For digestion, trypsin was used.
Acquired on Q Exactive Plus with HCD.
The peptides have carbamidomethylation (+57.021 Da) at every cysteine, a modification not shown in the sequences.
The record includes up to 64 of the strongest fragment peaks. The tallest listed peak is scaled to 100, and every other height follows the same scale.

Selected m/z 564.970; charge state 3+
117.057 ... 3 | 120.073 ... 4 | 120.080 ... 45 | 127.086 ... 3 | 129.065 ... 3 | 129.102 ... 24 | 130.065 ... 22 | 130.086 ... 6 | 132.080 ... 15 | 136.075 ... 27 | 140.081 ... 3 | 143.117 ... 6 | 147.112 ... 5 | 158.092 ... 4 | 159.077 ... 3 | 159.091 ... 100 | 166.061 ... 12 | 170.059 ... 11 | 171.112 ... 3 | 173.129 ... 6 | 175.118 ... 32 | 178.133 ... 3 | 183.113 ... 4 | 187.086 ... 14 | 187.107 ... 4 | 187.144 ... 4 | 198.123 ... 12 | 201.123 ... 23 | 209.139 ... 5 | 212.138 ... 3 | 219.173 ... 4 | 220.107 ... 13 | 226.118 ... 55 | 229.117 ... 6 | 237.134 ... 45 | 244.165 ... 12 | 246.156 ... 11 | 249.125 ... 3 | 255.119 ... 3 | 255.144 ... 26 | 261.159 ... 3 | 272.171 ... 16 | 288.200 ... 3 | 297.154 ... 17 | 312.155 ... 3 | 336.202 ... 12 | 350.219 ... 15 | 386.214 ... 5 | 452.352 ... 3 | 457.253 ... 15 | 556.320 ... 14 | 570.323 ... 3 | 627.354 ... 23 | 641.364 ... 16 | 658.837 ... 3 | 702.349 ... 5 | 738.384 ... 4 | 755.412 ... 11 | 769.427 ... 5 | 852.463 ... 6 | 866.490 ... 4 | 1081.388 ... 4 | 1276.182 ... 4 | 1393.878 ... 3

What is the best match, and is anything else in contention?
IHVFSAWPQAVANPR [0.99]

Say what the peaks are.
ion	m/z
y1	175.118
y2	272.171
y3	386.214
y4	457.253
y5	556.320
y6	627.354
y7	755.412
y8	852.463
b3	350.219
y1-NH3	158.092
y2-NH3	255.144
y7-NH3	738.384
AV-CO internal	143.117
SA internal	159.077
AV internal	171.112
PQ-CO internal	198.123
HV-CO internal	209.139
PQ internal	226.118
HV internal	237.134
PQA internal	297.154
imm. F	120.080
imm. W	159.091

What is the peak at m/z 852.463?
At m/z 852.463 the ion is y8, which denotes the last 8 residues (PQAVANPR), charge 1+.

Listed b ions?
b3.

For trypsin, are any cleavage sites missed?
No.